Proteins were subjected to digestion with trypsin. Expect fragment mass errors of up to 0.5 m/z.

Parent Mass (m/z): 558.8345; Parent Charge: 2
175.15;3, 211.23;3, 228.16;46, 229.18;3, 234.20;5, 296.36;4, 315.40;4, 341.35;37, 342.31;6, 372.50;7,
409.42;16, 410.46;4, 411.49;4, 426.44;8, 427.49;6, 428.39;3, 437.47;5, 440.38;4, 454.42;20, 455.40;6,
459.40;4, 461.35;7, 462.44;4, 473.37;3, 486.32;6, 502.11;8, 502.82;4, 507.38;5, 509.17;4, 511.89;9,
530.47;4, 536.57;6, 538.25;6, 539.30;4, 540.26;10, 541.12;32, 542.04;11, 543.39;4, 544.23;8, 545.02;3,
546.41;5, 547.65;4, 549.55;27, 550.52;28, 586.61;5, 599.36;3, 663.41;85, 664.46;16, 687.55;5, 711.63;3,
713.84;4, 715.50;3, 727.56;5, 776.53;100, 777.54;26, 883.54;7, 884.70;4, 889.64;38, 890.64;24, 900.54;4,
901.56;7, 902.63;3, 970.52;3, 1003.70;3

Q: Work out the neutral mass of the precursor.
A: A neutral mass of 1115.654 Da follows from (m/z − 1.00728) × 2.

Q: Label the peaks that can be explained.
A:
776.53 → y7
663.41 → y6
228.16 → b2
889.64 → y8
341.35 → b3
777.54 → y7 isotope
890.64 → y8 isotope
454.42 → b4
664.46 → y6 isotope
426.44 → a4
461.35 → y4
883.54 → b8
455.40 → b4 isotope
234.20 → y2
884.70 → b8 isotope
211.23 → b2-17
1003.70 → y9

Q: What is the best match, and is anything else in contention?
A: {"LNIITTQVSK": "99%"}

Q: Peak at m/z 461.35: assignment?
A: At m/z 461.35 the ion is y4, which denotes the last 4 residues (QVSK), charge 1+.

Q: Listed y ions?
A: y2, y4, y6, y7, y8 and y9.